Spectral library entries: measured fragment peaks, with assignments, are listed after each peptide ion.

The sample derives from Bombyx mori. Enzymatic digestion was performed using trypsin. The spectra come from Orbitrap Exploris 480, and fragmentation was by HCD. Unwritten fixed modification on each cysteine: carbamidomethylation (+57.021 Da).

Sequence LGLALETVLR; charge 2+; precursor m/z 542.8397
[120.081,92]
[129.102,27]
[130.065,13]
[130.086,7]
[136.076,100]
[143.118,17] = a2
[147.113,14]
[157.133,13]
[158.092,10] = y1-NH3
[159.092,27]
[169.134,9]
[171.113,28] = b2
[175.087,7]
[175.119,53] = y1
[183.150,12]
[185.129,14]
[185.164,15]
[187.145,8]
[197.129,7]
[199.108,15]
[199.181,13]
[211.144,9]
[213.160,13]
[219.113,9]
[227.103,24]
[231.114,10]
[240.098,8]
[242.150,13] = internal GLA
[261.160,7]
[272.128,8]
[284.197,20] = b3
[285.135,8]
[292.647,8]
[299.138,9]
[305.162,9]
[306.644,11]
[322.188,13]
[324.152,10]
[328.147,8]
[355.234,10] = b4
[435.272,12]
[488.320,27] = y4
[535.294,20]
[536.321,27]
[566.314,21]
[572.313,11]
[583.823,28]
[612.277,25]
[617.363,43] = y5
[621.844,9]
[643.380,9]
[647.352,14]
[673.381,9]
[678.394,10]
[730.440,69] = y6
[750.373,11]
[775.344,10]
[801.485,72] = y7
[843.485,19]
[888.428,8]
[914.575,11] = y8
[971.594,36] = y9
[972.566,20]
[1069.581,27]
Estimated confidence: very high, 99%

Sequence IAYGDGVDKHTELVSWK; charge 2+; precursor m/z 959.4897
[157.098,8] = internal GV
[157.134,37] = a2
[159.092,31] = imm W
[167.082,16]
[173.129,8]
[185.094,18]
[185.129,53] = b2
[189.123,8]
[201.124,7]
[207.113,10]
[226.119,7]
[244.129,8] = internal DK
[246.124,12] = internal SW-CO
[266.150,16]
[272.161,7]
[274.119,12] = internal SW
[284.161,9]
[292.130,8] = internal AYG
[316.166,8] = y2-NH3
[333.193,58] = y2
[336.119,15] = internal YGD
[348.193,9] = b3
[373.209,35]
[405.214,7] = b4
[420.225,100] = y3
[468.247,8]
[519.292,27] = y4
[580.315,7]
[607.237,8]
[632.379,17] = y5
[643.809,10] = b12^2+
[699.874,46] = y12^2+
[701.342,8]
[708.409,7]
[757.387,21] = y13^2+
[761.422,12] = y6
[784.392,7] = b15-H2O^2+
[785.897,31] = y14^2+
[823.431,8]
[858.429,10] = y15-H2O^2+
[862.467,27] = y7
[867.432,47] = y15^2+
[902.951,27] = y16^2+
[950.485,17] = prec-H2O^2+
[979.523,11]
[981.518,8] = y8-H2O
[999.528,41] = y8
[1038.504,13] = b10-H2O
[1078.415,8]
[1127.624,23] = y9
[1151.570,11]
[1242.649,24] = y10
[1286.609,11] = b12
[1314.633,10]
[1341.712,7] = y11
[1398.741,20] = y12
[1399.717,25]
[1401.676,9]
[1498.752,21] = b14
[1513.772,15] = y13
[1570.784,24] = y14
[1585.799,8] = b15
[1733.859,9] = y15
[1734.840,9]
Estimated confidence: very high, 99%

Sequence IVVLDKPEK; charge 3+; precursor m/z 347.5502
[110.071,29]
[112.087,14]
[115.050,4]
[115.087,9]
[116.071,16]
[120.081,26]
[129.102,36] = y1-H2O
[130.065,15]
[130.086,16] = y1-NH3
[131.080,5]
[136.076,10]
[147.113,33] = y1
[156.077,14]
[157.061,13]
[158.093,22]
[159.092,19]
[159.113,6]
[171.149,29]
[173.129,5]
[175.072,8]
[175.119,42]
[183.149,9]
[185.165,46] = a2
[199.144,8]
[201.123,5]
[203.067,5]
[205.098,5]
[213.160,12] = b2
[225.099,4]
[226.120,4]
[227.102,7]
[232.141,20]
[234.145,21]
[244.129,5]
[247.138,23]
[251.151,6]
[276.156,4] = y2
[287.640,4]
[292.169,4]
[304.651,100]
[307.188,8]
[322.187,11]
[330.142,6]
[335.183,17]
[338.183,5]
[355.199,5] = y3-H2O
[365.211,6] = y6^2+
[373.209,41] = y3
[434.180,4]
[446.276,5]
[484.289,7]
[493.268,38]
[494.296,11]
[501.305,13] = y4
[507.245,7]
[521.263,21]
[538.286,4]
[539.273,14]
[597.378,5]
[609.323,5]
[616.331,20] = y5
[650.318,25]
[729.414,28] = y6
[828.486,5] = y7
Estimated confidence: very high, 99%